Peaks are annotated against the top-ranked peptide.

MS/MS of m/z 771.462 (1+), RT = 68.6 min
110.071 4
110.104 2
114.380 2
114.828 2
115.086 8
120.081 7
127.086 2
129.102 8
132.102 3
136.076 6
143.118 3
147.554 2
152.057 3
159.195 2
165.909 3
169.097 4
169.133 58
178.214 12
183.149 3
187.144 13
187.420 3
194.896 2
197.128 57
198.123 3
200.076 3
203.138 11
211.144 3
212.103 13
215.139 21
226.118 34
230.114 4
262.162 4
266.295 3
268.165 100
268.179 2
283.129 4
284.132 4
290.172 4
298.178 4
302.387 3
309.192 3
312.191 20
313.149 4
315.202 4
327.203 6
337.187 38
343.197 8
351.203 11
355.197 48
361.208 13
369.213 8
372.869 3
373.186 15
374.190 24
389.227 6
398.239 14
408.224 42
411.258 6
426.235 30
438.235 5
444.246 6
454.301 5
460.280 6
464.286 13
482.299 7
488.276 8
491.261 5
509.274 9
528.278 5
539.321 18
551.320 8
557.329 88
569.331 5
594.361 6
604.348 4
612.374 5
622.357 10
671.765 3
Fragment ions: [(132.102, "y1"), (187.144, "a2"), (203.138, "y2"), (212.103, "internal-ASA-H2O"), (215.139, "b2"), (230.114, "internal-ASA"), (268.165, "internal-PVA"), (290.172, "y3"), (312.191, "b3"), (343.197, "y4-H2O"), (355.197, "internal-PVAS"), (361.208, "y4"), (411.258, "b4"), (426.235, "internal-PVASA"), (454.301, "a5"), (460.280, "y5"), (464.286, "b5-H2O"), (482.299, "b5"), (539.321, "y6-H2O"), (551.320, "b6-H2O"), (557.329, "y6"), (569.331, "b6"), (622.357, "b7-H2O")]
Ranking:
  TLPVASAL (prob. 99%)
Calculated monoisotopic mass: 770.4538 Da; Share of listed intensity explained: 48%; Bonds covered: 6 of 7; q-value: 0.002; From protein: Transcription cofactor vestigial-like protein 4 (VGLL4, Q14135); Residues: 34-41; Taxon: Homo sapiens; Measured neutral mass: 770.455 Da; Order not fixed by the main ion series: T1-L2

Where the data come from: In terms of species, the sample is from Homo sapiens. Recorded for this sample: extract: HLA-I bound peptides (immunoprecipitation). No protease was added before measurement. Mass spectrometer Orbitrap Fusion Lumos, fragmentation HCD.